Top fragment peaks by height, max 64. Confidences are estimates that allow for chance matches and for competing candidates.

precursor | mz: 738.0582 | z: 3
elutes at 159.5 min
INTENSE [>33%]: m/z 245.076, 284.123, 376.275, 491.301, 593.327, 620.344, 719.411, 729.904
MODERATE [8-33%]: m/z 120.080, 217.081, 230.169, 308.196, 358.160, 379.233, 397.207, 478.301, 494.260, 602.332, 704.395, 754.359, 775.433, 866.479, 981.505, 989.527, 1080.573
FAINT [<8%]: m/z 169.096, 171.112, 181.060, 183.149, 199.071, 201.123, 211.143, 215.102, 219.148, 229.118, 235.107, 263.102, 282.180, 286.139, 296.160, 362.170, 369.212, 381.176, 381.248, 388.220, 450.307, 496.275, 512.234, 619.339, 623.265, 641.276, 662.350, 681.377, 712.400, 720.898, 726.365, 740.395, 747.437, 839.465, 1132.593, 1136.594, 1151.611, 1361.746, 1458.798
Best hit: DELPADLPPLAVDFVEDK[TMT6plex] (near certain, 99%)
Chemical formula: C98[13C]4H159N20[15N]O33
Calculated monoisotopic mass: 2211.1514 Da
Backbone bonds with an ion: 13 of 17
Protein match: Albumin (ALB, P49064)
Position in protein: 320-337
Taxon: Felis catus
Precursor neutral mass: 2211.153 Da
Order not shown by the fragments: D1-E2, P4-D6, P9-L10
Identified fragments: 120.080: immonium F | 169.096: int(PA) | 171.112: int(AV) | 183.149: int(LP-CO) | 201.123: int(DL-CO) | 211.143: int(LP) | 215.102: int(VD) | 217.081: a2+ | 229.118: int(DL) | 230.169: tag ion | 235.107: int(DF-CO) | 245.076: b2+ | 263.102: int(DF) | 282.180: int(LPA) | 284.123: int(PAD) | 286.139: int(AVD) | 308.196: int(LPP) | 358.160: b3+ | 362.170: int(VDF) | 376.275: y1+ | 379.233: int(PPLA) | 381.248: int(PLAV) | 397.207: int(LPAD) | 478.301: int(PPLAV) | 491.301: y2+ | 494.260: int(PADLP) | 496.275: int(PLAVD) | 593.327: int(PPLAVD) | 602.332: y3-H2O+ | 620.344: y3+ | 623.265: b6-H2O+ | 641.276: b6+ | 681.377: y10++ | 719.411: y4+ | 720.898: y11-H2O++ | 726.365: a7+ | 729.904: y11++ | 754.359: b7+ | 866.479: y5+ | 981.505: y6+ | 1080.573: y7+ | 1132.593: b11+ | 1151.611: y8+ | 1361.746: y10+ | 1458.798: y11+

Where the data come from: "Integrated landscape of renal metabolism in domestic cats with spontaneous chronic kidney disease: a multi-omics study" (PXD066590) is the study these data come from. organism=Felis catus. Sample conditions: material: kidney cortex. Peptides were produced with trypsin as the protease. The instrument in this experiment was Orbitrap Fusion Lumos.